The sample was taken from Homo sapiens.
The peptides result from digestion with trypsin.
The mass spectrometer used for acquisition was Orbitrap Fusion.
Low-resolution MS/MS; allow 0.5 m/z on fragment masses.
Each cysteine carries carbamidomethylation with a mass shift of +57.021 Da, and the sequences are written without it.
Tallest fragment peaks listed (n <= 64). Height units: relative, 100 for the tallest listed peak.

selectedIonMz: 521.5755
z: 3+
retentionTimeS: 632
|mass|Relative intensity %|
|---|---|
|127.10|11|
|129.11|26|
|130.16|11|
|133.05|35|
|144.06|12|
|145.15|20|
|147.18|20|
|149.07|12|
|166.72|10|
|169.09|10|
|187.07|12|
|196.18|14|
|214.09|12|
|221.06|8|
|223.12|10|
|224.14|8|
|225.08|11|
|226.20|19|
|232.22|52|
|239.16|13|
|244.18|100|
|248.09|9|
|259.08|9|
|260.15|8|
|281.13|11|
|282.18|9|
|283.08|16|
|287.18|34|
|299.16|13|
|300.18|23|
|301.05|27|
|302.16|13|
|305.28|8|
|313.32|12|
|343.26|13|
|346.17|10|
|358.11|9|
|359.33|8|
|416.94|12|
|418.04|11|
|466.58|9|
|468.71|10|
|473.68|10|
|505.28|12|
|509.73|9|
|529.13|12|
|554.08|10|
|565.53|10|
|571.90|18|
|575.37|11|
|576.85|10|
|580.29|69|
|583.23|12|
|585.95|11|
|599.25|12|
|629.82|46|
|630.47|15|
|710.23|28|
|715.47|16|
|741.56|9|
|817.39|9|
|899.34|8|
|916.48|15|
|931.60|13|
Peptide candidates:
1. GSCVNNSEEKDVPK (confidence 99%)
Explained intensity: 35%
Backbone bonds with an ion: 8 of 13
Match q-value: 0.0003
Source protein: Ephrin type-A receptor 4 (EPHA4, P54764)
Protein positions: 231-244
Order not shown by the fragments: G1-S2, S7-E8, E9-D11
Annotation: 244.18 = y2 | 580.29 = y10^2+ | 629.82 = y11^2+ | 287.18 = b3-H2O | 145.15 = b2 | 147.18 = y1 | 226.20 = y2-H2O | 715.47 = y6 | 343.26 = y3 | 931.60 = y8 | 127.10 = b2-H2O | 466.58 = y8^2+